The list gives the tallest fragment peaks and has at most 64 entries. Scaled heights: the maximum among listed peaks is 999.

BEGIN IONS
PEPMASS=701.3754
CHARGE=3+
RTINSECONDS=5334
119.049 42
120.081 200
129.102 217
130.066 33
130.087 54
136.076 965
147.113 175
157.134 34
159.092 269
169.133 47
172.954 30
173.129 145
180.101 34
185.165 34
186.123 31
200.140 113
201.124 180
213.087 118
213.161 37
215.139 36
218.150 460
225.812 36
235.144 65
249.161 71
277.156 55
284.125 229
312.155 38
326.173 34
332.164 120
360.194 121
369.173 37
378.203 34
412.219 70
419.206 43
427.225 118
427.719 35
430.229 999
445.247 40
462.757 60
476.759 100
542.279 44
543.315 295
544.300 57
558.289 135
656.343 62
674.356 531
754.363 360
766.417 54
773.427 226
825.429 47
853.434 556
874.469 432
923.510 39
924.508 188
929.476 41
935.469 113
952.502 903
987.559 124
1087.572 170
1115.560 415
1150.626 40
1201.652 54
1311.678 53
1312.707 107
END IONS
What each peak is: 147.113 y1 +K, 218.150 y2 +A, 430.229 y4 +PD, 543.315 y5 +L, 674.356 y6 +M, 773.427 y7 +V, 874.469 y8 +T, 987.559 y9 +L, 1150.626 y10 +Y, 542.279 b4, 754.363 b6 +PD, 853.434 b7 +V, 427.225 b7(2+), 952.502 b8 +V, 476.759 b8(2+), 1115.560 b9 +Y, 558.289 b9(2+), 129.102 y1-H2O, 130.087 y1-NH3, 200.140 y2-H2O, 201.124 y2-NH3, 412.219 y4-H2O, 656.343 y6-H2O, 378.203 y7-H2O(2+), 369.173 b6-NH3(2+), 935.469 b8-NH3, 1311.678 b11-H2O, 924.508 a8, 1087.572 a9, 213.087 internal PD, 215.139 internal LT, 249.161 internal YL-CO, 277.156 internal YL, 284.125 internal PDA, 312.155 internal PDV, 326.173 internal LPD, 332.164 internal TVM, 445.247 internal LTVM, 136.076 Y immonium, 159.092 W immonium
Best candidate: WAQRPDVVYLTVMLPDAK (prob. 0.99)
Monoisotopic mass: 2101.1030 Da
Precursor mass error: +0.6 ppm
Explained intensity: 87%
Cleavages seen: 12 of 17
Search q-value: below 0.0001
Source protein: Co-chaperone protein p23 (A0A3Q7I5R6)
Position in protein: 9-26
Organism: Solanum lycopersicum
Neutral mass: 2101.104 Da
Order taken from the database: W1-R4, P5-D6, P15-D16

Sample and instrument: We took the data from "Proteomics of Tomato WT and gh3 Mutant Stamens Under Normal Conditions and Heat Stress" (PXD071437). The sample is from Solanum lycopersicum. Sample details: strain: Micro-Tom; material: stamens from 10 mm floral buds. The protease here was trypsin. The instrument used was Q Exactive.